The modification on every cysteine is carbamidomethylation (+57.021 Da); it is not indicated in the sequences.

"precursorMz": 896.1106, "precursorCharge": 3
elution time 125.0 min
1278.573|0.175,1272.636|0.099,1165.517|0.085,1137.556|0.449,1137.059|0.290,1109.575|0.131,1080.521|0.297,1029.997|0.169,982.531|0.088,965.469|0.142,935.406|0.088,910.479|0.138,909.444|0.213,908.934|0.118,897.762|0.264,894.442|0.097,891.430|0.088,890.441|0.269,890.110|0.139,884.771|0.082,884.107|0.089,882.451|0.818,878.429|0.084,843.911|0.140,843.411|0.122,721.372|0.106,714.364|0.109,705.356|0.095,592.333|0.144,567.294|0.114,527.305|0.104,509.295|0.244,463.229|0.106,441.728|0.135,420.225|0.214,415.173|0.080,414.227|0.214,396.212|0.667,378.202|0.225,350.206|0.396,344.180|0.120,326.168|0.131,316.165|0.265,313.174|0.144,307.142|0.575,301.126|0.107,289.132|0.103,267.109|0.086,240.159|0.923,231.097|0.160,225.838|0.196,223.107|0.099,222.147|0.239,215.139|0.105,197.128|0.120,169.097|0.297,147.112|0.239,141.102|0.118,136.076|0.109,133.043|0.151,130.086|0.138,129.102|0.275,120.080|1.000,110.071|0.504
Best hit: REKLTELMFEHYNIPAFFLCK
Confidence: 90%
PTMs: only the fixed ones; Chemical formula: C125H188N30O32S2; Error: -12.9 ppm; Cleavages seen: 15 of 20; Protein's organism: Homo sapiens
Ion assignments:
1278.573|0.175 [none],1272.636|0.099 [y10],1165.517|0.085 [none],1137.556|0.449 [y18 2+ M+1],1137.059|0.290 [y18 2+],1109.575|0.131 [y9],1080.521|0.297 [y17 2+],1029.997|0.169 [y16 2+],982.531|0.088 [none],965.469|0.142 [y15 2+],935.406|0.088 [none],910.479|0.138 [none],909.444|0.213 [none],908.934|0.118 [y14 2+],897.762|0.264 [none],894.442|0.097 [b14-NH3 2+],891.430|0.088 [none],890.441|0.269 [precursor-NH3 3+],890.110|0.139 [precursor-H2O 3+],884.771|0.082 [none],884.107|0.089 [none],882.451|0.818 [y7],878.429|0.084 [none],843.911|0.140 [y13 2+ M+1],843.411|0.122 [y13 2+],721.372|0.106 [none],714.364|0.109 [y5],705.356|0.095 [y11 2+],592.333|0.144 [none],567.294|0.114 [y4],527.305|0.104 [none],509.295|0.244 [none],463.229|0.106 [internal-PAFF],441.728|0.135 [y7 2+],420.225|0.214 [y3],415.173|0.080 [internal-HYN],414.227|0.214 [none],396.212|0.667 [none],378.202|0.225 [none],350.206|0.396 [none],344.180|0.120 [internal-LTE],326.168|0.131 [internal-LTE-H2O],316.165|0.265 [internal-PAF],313.174|0.144 [none],307.142|0.575 [y2],301.126|0.107 [internal-HY],289.132|0.103 [y2-H2O],267.109|0.086 [internal-EH],240.159|0.923 [none],231.097|0.160 [internal-TE],225.838|0.196 [none],223.107|0.099 [none],222.147|0.239 [none],215.139|0.105 [internal-LT],197.128|0.120 [internal-LT-H2O],169.097|0.297 [internal-PA],147.112|0.239 [y1],141.102|0.118 [internal-PA-CO],136.076|0.109 [imm(Y)],133.043|0.151 [imm(C(cam))],130.086|0.138 [y1-NH3],129.102|0.275 [y1-H2O],120.080|1.000 [imm(F)],110.071|0.504 [imm(H)]

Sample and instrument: Organism of origin: Homo sapiens. Conditions of this sample: strain: Expi293F; material: purified recombinant PBAF complex bound to acetylated nucleosome; treatment: DSS cross-linking with ADP-BeF3. Protease for the digest: trypsin. These are HCD spectra acquired on Q Exactive.